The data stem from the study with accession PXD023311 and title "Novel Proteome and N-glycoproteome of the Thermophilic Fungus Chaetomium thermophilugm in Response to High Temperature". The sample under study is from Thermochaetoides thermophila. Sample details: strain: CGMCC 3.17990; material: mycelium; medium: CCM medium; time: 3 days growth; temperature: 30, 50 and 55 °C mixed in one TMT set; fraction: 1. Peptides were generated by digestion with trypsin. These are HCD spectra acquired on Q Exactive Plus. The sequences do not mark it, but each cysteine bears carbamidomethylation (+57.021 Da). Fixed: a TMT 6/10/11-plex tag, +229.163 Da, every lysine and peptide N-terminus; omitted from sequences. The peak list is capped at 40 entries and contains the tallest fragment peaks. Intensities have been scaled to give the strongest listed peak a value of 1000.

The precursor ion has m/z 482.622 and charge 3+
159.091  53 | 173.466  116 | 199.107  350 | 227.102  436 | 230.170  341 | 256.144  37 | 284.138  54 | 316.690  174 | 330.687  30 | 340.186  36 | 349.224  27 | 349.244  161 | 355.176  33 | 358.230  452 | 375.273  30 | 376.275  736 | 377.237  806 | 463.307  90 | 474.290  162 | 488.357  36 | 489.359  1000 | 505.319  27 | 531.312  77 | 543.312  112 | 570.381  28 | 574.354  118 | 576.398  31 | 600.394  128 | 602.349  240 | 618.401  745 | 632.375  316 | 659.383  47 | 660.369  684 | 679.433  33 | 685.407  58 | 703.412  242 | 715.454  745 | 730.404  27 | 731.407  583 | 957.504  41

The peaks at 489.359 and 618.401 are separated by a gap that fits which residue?
The separation is 129.042, consistent with glutamate (E) at residue mass 129.043.

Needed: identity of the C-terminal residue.
K = lysine.

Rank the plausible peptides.
FPWAPEIK (99%)

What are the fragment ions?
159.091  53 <immonium W> | 173.466  116 <unknown> | 199.107  350 <internal PE-CO> | 227.102  436 <internal PE> | 230.170  341 <whole tag> | 256.144  37 <internal PW-CO> | 284.138  54 <internal PW> | 316.690  174 <unknown> | 330.687  30 <unknown> | 340.186  36 <internal PEI> | 349.224  27 <y(4)-H2O^2> | 349.244  161 <a(1)> | 355.176  33 <internal PWA> | 358.230  452 <y(4)^2> | 375.273  30 <unknown> | 376.275  736 <y(1)> | 377.237  806 <b(1)> | 463.307  90 <unknown> | 474.290  162 <b(2)> | 488.357  36 <unknown> | 489.359  1000 <y(2)> | 505.319  27 <unknown> | 531.312  77 <unknown> | 543.312  112 <unknown> | 570.381  28 <unknown> | 574.354  118 <unknown> | 576.398  31 <unknown> | 600.394  128 <y(3)-H2O> | 602.349  240 <unknown> | 618.401  745 <y(3)> | 632.375  316 <a(3)> | 659.383  47 <unknown> | 660.369  684 <b(3)> | 679.433  33 <unknown> | 685.407  58 <unknown> | 703.412  242 <a(4)> | 715.454  745 <y(4)> | 730.404  27 <unknown> | 731.407  583 <b(4)> | 957.504  41 <b(6)>

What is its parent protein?
Homoserine kinase (CTHT_0062710, G0SE72, Chaetomium thermophilum), residues 208 to 215.

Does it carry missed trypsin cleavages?
There are none.

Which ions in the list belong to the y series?
y1, y2, y3 and y4.

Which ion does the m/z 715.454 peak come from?
That's y(4) at m/z 715.454, in other words the last 4 residues (PEIK), charge 1+.